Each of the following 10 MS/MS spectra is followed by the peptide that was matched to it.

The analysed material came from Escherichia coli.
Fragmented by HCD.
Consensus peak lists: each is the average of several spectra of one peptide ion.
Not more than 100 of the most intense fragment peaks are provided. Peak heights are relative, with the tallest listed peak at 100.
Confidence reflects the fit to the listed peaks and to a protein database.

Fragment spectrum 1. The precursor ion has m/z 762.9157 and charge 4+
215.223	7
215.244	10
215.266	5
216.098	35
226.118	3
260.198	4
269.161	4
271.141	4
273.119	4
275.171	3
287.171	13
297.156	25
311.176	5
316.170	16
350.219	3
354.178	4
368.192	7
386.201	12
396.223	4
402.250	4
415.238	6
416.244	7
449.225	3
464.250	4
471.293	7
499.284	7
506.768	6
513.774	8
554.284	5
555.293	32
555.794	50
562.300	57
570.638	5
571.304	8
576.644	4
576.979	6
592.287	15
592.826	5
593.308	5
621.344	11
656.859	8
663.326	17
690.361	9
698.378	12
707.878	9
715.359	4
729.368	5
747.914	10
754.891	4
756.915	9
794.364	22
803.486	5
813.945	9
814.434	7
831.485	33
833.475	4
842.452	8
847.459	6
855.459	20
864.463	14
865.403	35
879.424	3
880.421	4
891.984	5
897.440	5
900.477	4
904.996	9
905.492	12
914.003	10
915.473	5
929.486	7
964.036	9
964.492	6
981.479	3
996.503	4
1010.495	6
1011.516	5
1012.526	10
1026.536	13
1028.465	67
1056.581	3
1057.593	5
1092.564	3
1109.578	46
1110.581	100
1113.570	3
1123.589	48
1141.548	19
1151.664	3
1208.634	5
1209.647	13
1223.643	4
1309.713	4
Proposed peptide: LVHRDPLPGAQQTVNTVVPPSLSAHC[Carbamidomethyl]LK[Methyl] 0.99
Formula: C134H222N40O39S
Protein match: Magnesium-transporting ATPase, P-type 1 (mgtA, P0ABB8)
Protein positions: 17-44
Order not fixed by the main ion series: L1-H3, R4-D5, P6-L7, P8-A10, T13-V14, S23-A24, H25-K28
Ion assignments: 226.118 internal PGA, 311.176 b5++, 350.219 b3+, 354.178 internal PGAQ, 416.244 b7++, 513.774 y9++, 562.300 y10++, 571.304 y4+, 576.644 b16+++, 576.979 b16+++ isotope, 592.826 b11++, 593.308 internal PSLSAH, 621.344 b5+, 656.859 b12++, 698.378 b13-H2O++, 729.368 y6+, 747.914 b14-H2O++, 756.915 b14++, 803.486 a7+, 813.945 b15++, 814.434 b15++ isotope, 831.485 b7+, 842.452 y7+, 855.459 b16-H2O++, 864.463 b16++, 900.477 y25+++, 904.996 b17-H2O++, 905.492 b17-NH3++, 914.003 b17++, 929.486 y8+, 1026.536 y9+, 1056.581 b10+, 1109.578 y21++, 1123.589 y10+

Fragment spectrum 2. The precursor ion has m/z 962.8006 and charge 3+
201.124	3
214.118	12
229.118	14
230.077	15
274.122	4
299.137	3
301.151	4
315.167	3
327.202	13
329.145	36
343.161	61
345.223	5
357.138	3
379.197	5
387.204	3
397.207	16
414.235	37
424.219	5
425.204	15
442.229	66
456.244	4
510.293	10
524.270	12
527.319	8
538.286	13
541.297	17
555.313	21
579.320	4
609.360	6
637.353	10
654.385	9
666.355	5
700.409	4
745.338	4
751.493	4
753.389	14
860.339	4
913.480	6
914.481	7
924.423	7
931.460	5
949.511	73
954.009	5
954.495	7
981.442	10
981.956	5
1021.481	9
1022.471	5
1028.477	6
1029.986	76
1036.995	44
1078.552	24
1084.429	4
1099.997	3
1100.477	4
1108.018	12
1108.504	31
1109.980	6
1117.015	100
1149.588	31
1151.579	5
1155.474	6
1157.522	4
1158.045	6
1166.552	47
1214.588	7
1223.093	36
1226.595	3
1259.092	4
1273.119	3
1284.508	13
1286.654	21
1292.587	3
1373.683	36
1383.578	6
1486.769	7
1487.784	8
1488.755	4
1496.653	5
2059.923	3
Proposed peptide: IDNVLVC[Carbamidomethyl]PNSNC[Propionamide]ISHAEPVSSSFAVR 0.99
Formula: C122H196N36O41S2
Protein match: Aspartate carbamoyltransferase regulatory chain (pyrI, P0A7F3)
Protein positions: 103-128
Order not fixed by the main ion series: I1-D2, P8-N9, S10-N11, P18-V19, S22-F23, A24-R26
Ion assignments: 201.124 a2+, 214.118 internal NV, 229.118 b2+, 230.077 internal DN, 299.137 internal PNS, 315.167 a3+, 327.202 internal NVL, 329.145 internal DNV, 343.161 b3+, 345.223 y3+, 397.207 internal AEPV, 414.235 a4+, 424.219 b4-H2O+, 425.204 b4-NH3+, 442.229 b4+, 527.319 a5+, 538.286 b5-NH3+, 555.313 b5+, 579.320 y5+, 637.353 b6-NH3+, 654.385 b6+, 666.355 y6+, 753.389 y7+, 931.460 y17++, 949.511 y9+, 1028.477 y19-NH3++, 1036.995 y19++, 1078.552 y10+, 1108.018 y20-H2O++, 1108.504 y20-NH3++, 1117.015 y20++, 1149.588 y11+, 1157.522 y21-H2O++, 1158.045 y21-NH3++, 1166.552 y21++, 1214.588 y22-NH3++, 1223.093 y22++, 1226.595 b11+, 1286.654 y12+, 1373.683 y13+, 1486.769 y14+, 1487.784 y14+ isotope

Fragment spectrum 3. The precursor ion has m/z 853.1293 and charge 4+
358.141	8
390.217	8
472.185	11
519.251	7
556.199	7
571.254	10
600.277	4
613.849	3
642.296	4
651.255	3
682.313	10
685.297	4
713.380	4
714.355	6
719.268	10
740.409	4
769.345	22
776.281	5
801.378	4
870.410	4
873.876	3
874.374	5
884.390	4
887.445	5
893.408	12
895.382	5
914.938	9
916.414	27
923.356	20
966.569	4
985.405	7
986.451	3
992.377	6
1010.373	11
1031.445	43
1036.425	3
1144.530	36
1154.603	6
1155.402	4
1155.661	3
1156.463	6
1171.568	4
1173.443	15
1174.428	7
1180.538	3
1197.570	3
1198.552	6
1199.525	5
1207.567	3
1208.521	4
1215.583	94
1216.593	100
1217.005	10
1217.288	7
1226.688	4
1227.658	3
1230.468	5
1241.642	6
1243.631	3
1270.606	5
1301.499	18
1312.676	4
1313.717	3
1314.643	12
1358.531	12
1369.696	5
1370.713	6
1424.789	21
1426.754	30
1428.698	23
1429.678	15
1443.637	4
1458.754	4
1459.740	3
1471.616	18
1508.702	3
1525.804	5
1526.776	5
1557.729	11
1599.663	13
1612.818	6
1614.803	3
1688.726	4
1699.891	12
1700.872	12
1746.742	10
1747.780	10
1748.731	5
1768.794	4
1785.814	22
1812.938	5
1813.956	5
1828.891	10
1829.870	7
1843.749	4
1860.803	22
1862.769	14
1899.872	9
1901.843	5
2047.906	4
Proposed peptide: TSDYGFSYGAGLQFNPM[Oxidation]ENVALDFSYEQSR 0.85
Formula: C151H213N37O52S
Protein match: Outer membrane protein X (ompX, P0A917)
Protein positions: 125-154
Order not fixed by the main ion series: T1-G5, F6-G9, A10-M17, Q28-R30
Ion assignments: 390.217 y3+, 519.251 y4+, 682.313 y5+, 769.345 y6+, 916.414 y7+, 1031.445 y8+, 1144.530 y9+, 1197.570 y10-H2O+, 1198.552 y10-NH3+, 1207.567 y21-H2O++, 1215.583 y10+, 1216.593 y21++, 1314.643 y11+, 1428.698 y12+, 1429.678 y12+ isotope, 1443.637 y25++, 1557.729 y13+, 1688.726 b16-NH3+

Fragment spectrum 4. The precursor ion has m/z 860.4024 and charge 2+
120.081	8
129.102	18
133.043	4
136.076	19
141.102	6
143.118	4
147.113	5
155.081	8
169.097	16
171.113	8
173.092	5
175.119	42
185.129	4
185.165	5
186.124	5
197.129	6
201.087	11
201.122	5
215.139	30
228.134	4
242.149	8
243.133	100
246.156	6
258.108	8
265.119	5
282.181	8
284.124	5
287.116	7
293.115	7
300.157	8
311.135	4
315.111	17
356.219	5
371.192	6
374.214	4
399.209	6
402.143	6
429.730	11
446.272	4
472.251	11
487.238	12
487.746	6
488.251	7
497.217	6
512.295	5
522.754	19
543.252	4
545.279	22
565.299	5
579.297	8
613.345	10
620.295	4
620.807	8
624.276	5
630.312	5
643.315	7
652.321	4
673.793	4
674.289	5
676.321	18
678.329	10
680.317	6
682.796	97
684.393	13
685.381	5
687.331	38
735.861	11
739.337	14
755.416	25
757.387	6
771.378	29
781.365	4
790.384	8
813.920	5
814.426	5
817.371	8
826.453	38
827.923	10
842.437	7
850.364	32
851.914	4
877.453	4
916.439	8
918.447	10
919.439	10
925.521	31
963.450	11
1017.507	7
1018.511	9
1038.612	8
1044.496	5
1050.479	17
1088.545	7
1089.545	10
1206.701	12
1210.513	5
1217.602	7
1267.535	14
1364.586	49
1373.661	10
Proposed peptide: IEIPGC[Carbamidomethyl]SLC[Propionamide]MGNQAR 0.99
Formula: C69H118N22O23S3
Protein match: Aconitate hydratase B (acnB, P36683)
Protein positions: 764-778
Order not fixed by the main ion series: I1-E2, G11-N12
Ion assignments: 133.043 Imm-C(cam), 155.081 internal PG, 175.119 y1+, 201.122 internal SL, 215.139 a2+, 243.133 b2+, 246.156 y2+, 315.111 internal PGC[Carbamidomethyl], 356.219 b3+, 374.214 y3+, 402.143 internal PGC[Carbamidomethyl]S, 545.279 y5+, 673.793 y12-H2O++, 674.289 y12-NH3++, 676.321 y6+, 682.796 y12++, 739.337 y13++, 850.364 y7+, 963.450 y8+, 1050.479 y9+, 1210.513 y10+, 1267.535 y11+, 1364.586 y12+

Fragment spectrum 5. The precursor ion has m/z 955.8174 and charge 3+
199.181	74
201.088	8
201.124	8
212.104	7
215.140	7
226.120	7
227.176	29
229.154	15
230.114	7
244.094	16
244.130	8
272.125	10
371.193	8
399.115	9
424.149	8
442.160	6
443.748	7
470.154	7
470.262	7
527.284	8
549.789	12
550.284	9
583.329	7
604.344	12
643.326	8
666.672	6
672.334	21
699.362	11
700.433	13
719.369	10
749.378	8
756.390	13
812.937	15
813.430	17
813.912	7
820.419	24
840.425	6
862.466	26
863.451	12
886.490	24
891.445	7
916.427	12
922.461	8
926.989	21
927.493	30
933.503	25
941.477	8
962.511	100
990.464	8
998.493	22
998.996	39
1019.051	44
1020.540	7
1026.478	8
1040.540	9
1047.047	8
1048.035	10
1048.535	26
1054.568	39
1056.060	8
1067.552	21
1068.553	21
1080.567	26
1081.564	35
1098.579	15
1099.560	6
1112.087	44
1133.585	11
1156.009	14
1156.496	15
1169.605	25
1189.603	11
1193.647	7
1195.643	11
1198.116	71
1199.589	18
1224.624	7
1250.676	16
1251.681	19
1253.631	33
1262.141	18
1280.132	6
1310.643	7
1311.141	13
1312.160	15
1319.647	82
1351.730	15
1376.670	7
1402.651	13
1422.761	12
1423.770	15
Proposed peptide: LIDQ[Deamidated]GDDAIAEVLNLWPDADRQQLR 0.99
Formula: C124H197N35O43
Protein match: Dual-action ribosomal maturation protein DarP (darP, P0A8X0)
Protein positions: 125-149
Order not fixed by the main ion series: D3-Q4, L15-W16, P17-D18, A19-D20, R21-R25
Ion assignments: 199.181 a2+, 201.088 internal AE, 227.176 b2+, 371.193 internal DAIA, 443.748 y7++, 549.789 y9++, 550.284 y9++ isotope, 699.362 y11++, 700.433 y5+, 756.390 y12++, 812.937 y13++, 813.430 y13++ isotope, 862.466 y14++, 886.490 y7+, 926.989 y15++, 927.493 y15++ isotope, 962.511 y16++, 1019.051 y17++, 1054.568 y18++, 1080.567 y9-H2O+, 1098.579 y9+, 1112.087 y19++, 1169.605 y20++, 1189.603 y21-NH3++, 1198.116 y21++, 1253.631 y22-H2O++, 1311.141 y23-H2O++, 1376.670 y24++

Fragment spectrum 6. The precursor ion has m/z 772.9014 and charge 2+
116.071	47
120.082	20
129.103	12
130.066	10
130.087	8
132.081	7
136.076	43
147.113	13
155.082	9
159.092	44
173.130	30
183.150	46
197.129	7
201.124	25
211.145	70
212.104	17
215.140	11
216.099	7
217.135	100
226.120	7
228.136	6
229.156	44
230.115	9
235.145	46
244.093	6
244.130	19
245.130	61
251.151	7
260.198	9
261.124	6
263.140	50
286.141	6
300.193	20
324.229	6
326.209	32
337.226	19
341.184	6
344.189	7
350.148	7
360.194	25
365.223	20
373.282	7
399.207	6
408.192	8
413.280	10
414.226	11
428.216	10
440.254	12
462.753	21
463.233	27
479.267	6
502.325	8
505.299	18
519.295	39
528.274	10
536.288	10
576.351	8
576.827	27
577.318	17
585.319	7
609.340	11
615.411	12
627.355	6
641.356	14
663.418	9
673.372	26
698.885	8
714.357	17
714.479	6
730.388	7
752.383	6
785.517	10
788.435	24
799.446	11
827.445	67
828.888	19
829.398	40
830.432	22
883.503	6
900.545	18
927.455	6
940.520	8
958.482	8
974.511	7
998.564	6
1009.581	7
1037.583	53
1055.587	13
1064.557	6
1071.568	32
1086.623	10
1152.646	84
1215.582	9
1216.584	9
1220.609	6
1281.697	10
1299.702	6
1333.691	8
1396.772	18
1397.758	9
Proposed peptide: TNDQWDAVIEILK 0.90
Formula: C69H109N17O23
Protein match: Aromatic-amino-acid aminotransferase (tyrB, P04693)
Protein positions: 191-203
Order not fixed by the main ion series: T1-N2, D3-Q4
Ion assignments: 129.103 y1-H2O+, 130.087 y1-NH3+, 147.113 y1+, 159.092 Imm-W, 216.099 b2+, 260.198 y2+, 373.282 y3+, 502.325 y4+, 615.411 y5+, 714.479 y6+, 785.517 y7+, 900.545 y8+, 1086.623 y9+

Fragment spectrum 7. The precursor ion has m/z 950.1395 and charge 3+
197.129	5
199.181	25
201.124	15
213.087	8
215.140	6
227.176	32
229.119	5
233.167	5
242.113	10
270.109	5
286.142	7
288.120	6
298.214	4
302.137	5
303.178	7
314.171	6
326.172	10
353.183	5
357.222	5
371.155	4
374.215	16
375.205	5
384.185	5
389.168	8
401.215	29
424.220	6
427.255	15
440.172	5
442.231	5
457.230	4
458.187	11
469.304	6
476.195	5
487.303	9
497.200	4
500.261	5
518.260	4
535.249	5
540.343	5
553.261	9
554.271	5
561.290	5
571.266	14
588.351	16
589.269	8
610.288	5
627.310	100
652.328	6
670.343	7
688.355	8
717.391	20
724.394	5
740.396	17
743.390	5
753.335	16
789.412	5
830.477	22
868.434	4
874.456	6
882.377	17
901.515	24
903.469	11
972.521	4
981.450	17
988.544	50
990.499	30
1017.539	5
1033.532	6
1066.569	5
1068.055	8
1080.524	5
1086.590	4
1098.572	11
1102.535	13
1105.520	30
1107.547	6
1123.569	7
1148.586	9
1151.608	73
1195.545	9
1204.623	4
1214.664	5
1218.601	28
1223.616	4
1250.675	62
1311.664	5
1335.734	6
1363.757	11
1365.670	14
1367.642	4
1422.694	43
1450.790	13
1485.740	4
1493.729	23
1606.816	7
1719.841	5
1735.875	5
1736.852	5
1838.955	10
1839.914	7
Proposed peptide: GDAEWEAKILELAGFLDSYIPEPER 0.99
Formula: C130H194N30O42
Order not fixed by the main ion series: G1-L10, P21-E22, P23-R25
Ion assignments: 314.171 internal ELA, 384.185 y3-NH3+, 401.215 y3+, 427.255 internal LELA, 469.304 internal ILEL, 553.261 y9++, 610.288 y5-NH3+, 627.310 y5+, 740.396 y6+, 868.434 y15++, 903.469 y7+, 972.521 y17-H2O++, 990.499 y8+, 1105.520 y9+, 1218.601 y10+, 1365.670 y11+, 1422.694 y12+, 1493.729 y13+, 1606.816 y14+, 1735.875 y15+, 1736.852 y15+ isotope

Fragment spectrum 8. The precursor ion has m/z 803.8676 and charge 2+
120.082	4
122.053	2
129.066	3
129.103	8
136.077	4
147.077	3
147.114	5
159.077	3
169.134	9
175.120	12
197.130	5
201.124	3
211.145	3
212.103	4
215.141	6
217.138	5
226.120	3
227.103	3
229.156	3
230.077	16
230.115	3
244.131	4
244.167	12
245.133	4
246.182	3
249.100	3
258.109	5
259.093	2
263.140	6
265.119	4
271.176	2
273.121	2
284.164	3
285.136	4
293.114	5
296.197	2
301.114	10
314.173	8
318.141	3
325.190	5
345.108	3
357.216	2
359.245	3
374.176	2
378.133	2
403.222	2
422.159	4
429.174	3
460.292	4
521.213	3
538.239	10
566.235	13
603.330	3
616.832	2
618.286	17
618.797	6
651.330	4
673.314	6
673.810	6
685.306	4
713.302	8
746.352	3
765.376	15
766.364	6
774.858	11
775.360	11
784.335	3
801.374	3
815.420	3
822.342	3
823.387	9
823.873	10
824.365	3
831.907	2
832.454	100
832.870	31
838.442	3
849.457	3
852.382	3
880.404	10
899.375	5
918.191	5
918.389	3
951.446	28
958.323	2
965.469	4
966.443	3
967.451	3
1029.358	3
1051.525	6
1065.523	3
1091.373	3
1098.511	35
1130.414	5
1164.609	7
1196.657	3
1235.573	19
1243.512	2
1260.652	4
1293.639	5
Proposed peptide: DGGAQHFADC[Dioxidation]ITAIR 0.90
Formula: C66H103N21O24S
Protein match: Lipoyl synthase (lipA, P60716)
Protein positions: 143-157
Order not fixed by the main ion series: C10-I11, A13-I14
Ion assignments: 120.082 Imm-F, 175.120 y1+, 230.077 b3+, 271.176 y2-NH3+, 273.121 a4+, 301.114 b4+, 359.245 y3+, 429.174 b5+, 460.292 y4+, 538.239 a6+, 566.235 b6+, 685.306 a7+, 713.302 b7+, 746.352 y14++, 784.335 b8+, 823.387 y7+, 899.375 b9+, 1130.414 b11-NH3+

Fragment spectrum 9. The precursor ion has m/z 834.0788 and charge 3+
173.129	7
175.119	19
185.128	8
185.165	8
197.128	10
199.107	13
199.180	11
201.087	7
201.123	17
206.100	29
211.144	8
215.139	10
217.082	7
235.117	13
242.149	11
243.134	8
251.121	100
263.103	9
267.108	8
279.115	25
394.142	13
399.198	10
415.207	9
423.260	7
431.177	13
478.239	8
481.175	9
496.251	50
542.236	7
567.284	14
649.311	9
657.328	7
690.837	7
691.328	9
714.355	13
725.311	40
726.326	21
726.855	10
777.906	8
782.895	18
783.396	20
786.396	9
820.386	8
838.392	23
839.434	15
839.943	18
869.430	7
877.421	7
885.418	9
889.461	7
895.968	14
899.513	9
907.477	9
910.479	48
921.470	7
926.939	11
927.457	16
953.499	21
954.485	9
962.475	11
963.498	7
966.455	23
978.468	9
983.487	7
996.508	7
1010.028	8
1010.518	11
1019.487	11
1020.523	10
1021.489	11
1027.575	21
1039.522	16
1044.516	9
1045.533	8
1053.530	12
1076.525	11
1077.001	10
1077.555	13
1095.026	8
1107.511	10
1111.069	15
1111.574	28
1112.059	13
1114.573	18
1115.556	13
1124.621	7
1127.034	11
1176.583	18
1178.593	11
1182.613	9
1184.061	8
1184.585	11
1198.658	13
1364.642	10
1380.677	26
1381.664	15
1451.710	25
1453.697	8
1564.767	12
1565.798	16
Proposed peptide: MFDSLDLIIAGF[Deamidated]HEPVFAPHDK 0.99
Formula: C117H170N26O33S
Protein match: Probable phosphatase YcdX (ycdX, P75914)
Protein positions: 89-110
Order not fixed by the main ion series: M1-F2, L5-L7, F12-H13, P15-V16, H20-K22
Ion assignments: 242.149 internal IAG, 251.121 a2+, 279.115 b2+, 394.142 b3+, 399.198 y3+, 431.177 internal DSLD, 478.239 y4-H2O+, 481.175 b4+, 496.251 y4+, 567.284 y5+, 691.328 y12++, 714.355 y6+, 726.855 y13++, 783.396 y14++, 839.943 y15++, 910.479 y8+, 1010.518 y18++, 1021.489 y9-H2O+, 1039.522 y9+, 1045.533 y19-NH3++, 1111.069 b20-H2O++, 1111.574 y20++, 1112.059 y20++ isotope, 1176.583 b11+, 1364.642 y12-NH3+, 1381.664 y12+, 1565.798 y14+

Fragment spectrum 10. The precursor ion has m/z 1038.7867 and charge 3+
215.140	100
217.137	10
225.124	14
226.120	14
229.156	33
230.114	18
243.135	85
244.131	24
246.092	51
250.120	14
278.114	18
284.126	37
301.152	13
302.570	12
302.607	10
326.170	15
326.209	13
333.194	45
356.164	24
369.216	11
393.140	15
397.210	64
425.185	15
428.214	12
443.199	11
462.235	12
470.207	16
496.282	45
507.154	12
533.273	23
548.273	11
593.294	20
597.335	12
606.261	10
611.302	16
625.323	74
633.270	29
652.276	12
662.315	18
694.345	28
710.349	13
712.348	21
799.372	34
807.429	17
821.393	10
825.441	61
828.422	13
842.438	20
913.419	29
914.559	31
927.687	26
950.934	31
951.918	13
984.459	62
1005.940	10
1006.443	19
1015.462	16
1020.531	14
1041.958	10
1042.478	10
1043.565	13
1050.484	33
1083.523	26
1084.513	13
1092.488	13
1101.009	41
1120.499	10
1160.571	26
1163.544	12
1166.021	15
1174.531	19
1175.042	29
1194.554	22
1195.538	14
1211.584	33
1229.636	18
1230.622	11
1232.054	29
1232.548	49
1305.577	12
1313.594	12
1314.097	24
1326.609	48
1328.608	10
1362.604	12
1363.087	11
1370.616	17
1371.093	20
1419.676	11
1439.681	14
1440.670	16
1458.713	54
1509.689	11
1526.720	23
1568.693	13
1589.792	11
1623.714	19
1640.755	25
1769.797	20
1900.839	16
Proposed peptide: ELMNYDF[Deamidated]TAQMENSLDQVANHEAEWK 0.99
Formula: C134H196N34O48S2
Protein match: DNA topoisomerase 1 (topA, P06612)
Protein positions: 536-561
Order not fixed by the main ion series: E1-L2, A9-Q10, W25-K26
Ion assignments: 215.140 a2+, 225.124 b2-H2O+, 243.135 b2+, 246.092 internal MN, 250.120 internal NY-CO, 278.114 internal NY, 301.152 internal TAQ, 333.194 y2+, 356.164 b3-H2O+, 393.140 internal NYD, 462.235 y3+, 470.207 b4-H2O+, 533.273 y4+, 633.270 b5-H2O+, 662.315 y5+, 799.372 y6+, 913.419 y7+, 950.934 y16++, 984.459 y8+, 1005.940 y17-H2O++, 1006.443 y17-NH3++, 1041.958 y18-NH3++, 1050.484 y18++, 1083.523 y9+, 1084.513 y9+ isotope, 1092.488 y19-NH3++, 1101.009 y19++, 1166.021 y20-H2O++, 1175.042 y20++, 1194.554 y10-NH3+, 1195.538 y10-NH3+ isotope, 1211.584 y10+, 1232.548 y21++, 1305.577 y22-NH3++, 1314.097 y22++, 1326.609 y11+, 1362.604 y23-NH3++, 1363.087 y23-NH3++ isotope, 1371.093 y23++, 1439.681 y12+, 1440.670 y12+ isotope, 1509.689 y13-NH3+, 1526.720 y13+, 1623.714 y14-NH3+, 1640.755 y14+, 1769.797 y15+, 1900.839 y16+